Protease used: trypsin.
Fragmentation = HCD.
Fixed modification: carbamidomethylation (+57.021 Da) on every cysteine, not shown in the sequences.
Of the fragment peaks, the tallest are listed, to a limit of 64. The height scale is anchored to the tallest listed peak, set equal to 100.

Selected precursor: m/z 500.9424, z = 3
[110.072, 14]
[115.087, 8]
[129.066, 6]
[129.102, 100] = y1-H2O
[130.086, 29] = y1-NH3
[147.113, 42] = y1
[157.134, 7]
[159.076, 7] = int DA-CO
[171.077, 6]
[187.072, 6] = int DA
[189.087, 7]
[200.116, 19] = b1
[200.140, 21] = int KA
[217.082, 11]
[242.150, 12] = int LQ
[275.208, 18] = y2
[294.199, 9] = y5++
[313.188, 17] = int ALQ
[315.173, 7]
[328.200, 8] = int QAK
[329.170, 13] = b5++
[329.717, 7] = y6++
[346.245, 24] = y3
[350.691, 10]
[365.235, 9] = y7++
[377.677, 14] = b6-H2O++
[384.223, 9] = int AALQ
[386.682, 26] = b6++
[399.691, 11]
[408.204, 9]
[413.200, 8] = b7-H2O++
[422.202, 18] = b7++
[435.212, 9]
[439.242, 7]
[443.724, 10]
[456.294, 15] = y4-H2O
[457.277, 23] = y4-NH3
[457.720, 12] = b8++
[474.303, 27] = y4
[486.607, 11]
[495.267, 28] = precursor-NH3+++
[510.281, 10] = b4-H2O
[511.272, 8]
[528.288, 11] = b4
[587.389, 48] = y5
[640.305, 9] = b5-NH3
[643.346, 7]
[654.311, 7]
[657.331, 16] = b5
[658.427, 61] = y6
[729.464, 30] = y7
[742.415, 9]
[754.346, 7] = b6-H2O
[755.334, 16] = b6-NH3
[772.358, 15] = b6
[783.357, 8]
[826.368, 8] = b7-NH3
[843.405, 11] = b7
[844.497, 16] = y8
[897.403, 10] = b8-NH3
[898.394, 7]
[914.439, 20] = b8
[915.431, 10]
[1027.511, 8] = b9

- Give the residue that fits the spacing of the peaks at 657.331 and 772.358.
  Spacing 115.027 -> aspartate (D), residue mass 115.027.

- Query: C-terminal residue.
  K, that is, lysine.

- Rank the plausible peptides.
  1. [Carbamyl]-RKAEEDAALQAKK	high

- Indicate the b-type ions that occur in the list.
  b1, b4, b5, b6, b7, b8 and b9.

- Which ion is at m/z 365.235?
  Identity of m/z 365.235: y7++ - the last 7 residues (AALQAKK), charge 2+.